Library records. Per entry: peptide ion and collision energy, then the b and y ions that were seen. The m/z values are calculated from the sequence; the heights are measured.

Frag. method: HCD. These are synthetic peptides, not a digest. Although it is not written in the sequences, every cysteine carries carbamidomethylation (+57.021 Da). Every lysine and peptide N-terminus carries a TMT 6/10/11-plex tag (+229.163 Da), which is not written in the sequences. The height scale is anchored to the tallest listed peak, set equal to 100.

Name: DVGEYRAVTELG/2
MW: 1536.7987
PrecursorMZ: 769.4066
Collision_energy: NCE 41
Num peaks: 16
189.123 10 y2
345.197 71 b1
444.266 22 b2
475.251 19 b6^2+
501.287 28 b3
510.769 4 b7^2+
610.827 4 b9^2+
630.330 100 b4
675.349 17 b10^2+
745.420 5 y7
793.393 27 b5
908.484 40 y8
1020.531 2 b7
1037.526 4 y9
1094.548 11 y10
1193.616 49 y11

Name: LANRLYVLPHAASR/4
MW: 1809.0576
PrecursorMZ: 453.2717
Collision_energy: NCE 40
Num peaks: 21
175.119 30 y1
262.151 5 y2
271.146 17 y5^2+
319.672 5 y6^2+
333.188 23 y3
342.721 24 b4^2+
399.263 21 b5^2+
404.225 83 y4
414.291 5 b2
469.621 1 b10^3+
480.795 82 b6^2+
528.334 3 b3
530.329 100 b7^2+
541.284 29 y5
586.871 57 b8^2+
635.398 3 b9^2+
638.337 19 y6
734.413 2 y13^2+
751.421 2 y7
960.583 5 b6
1059.651 5 b7

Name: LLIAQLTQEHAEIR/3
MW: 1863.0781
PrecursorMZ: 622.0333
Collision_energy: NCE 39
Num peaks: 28
175.119 27 y1
288.203 64 y2
313.174 23 y5^2+
343.254 33 b1
377.696 3 y6^2+
417.246 12 y3
441.725 2 y7^2+
456.338 83 b2
488.283 34 y4
492.249 8 y8^2+
548.791 2 y9^2+
569.422 100 b3
625.342 44 y5
640.460 73 b4
688.909 3 b10^2+
724.427 1 b11^2+
754.384 25 y6
768.518 59 b5
788.948 2 b12^2+
881.602 9 b6
882.443 22 y7
982.650 4 b7
983.490 28 y8
1096.575 9 y9
1110.708 1 b8
1224.633 2 y10
1239.751 2 b9
1295.670 2 y11

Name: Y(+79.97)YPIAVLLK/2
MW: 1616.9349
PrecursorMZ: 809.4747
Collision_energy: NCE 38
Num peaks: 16
376.276 100 y1
473.200 97 b1
489.360 45 y2
602.444 58 y3
636.263 82 b2
701.512 28 y4
733.316 13 b3
772.549 43 y5
846.400 40 b4
885.633 8 y6
917.437 38 b5
982.686 68 y7
1016.506 32 b6
1129.590 24 b7
1145.750 19 y8
1242.674 11 b8

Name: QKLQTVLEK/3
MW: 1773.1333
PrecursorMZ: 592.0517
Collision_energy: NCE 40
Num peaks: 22
358.247 45 b2^2+
359.239 5 y4^2+
376.276 75 y1
414.789 38 b3^2+
478.818 100 b4^2+
505.318 64 y2
529.342 91 b5^2+
578.876 61 b6^2+
618.402 71 y3
635.418 27 b7^2+
699.940 18 b8^2+
708.963 20 y8^2+
715.487 9 b2
717.471 29 y4
818.518 32 y5
828.571 9 b3
946.577 14 y6
956.629 9 b4
1057.677 5 b5
1059.661 9 y7
1156.745 4 b6
1269.829 2 b7

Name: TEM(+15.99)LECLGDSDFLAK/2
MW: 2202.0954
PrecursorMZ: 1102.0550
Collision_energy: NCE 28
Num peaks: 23
331.218 17 b1
376.276 86 y1
447.313 58 y2
460.260 42 b2
560.397 23 y3
607.296 17 b3
707.465 100 y4
720.380 20 b4
822.492 6 y5
849.423 30 b5
909.524 94 y6
1009.453 14 b6
1024.551 17 y7
1081.573 48 y8
1122.537 21 b7
1179.559 4 b8
1194.657 13 y9
1294.586 28 b9
1354.687 18 y10
1483.730 6 y11
1496.645 13 b11
1596.814 4 y12
1743.849 3 y13

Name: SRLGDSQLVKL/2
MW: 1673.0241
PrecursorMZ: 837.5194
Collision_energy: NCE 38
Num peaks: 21
317.202 6 b1
379.722 2 b5^2+
473.303 14 b2
487.267 5 b7^2+
489.360 33 y2
543.809 7 b8^2+
586.387 2 b3
588.428 15 y3
593.343 3 b9^2+
643.409 3 b4
679.422 3 y10^2+
701.512 8 y4
758.436 100 b5
771.972 27 b10^2+
845.468 4 b6
916.603 37 y6
973.526 4 b7
1086.610 5 b8
1088.651 5 y8
1185.679 8 b9
1201.735 4 y9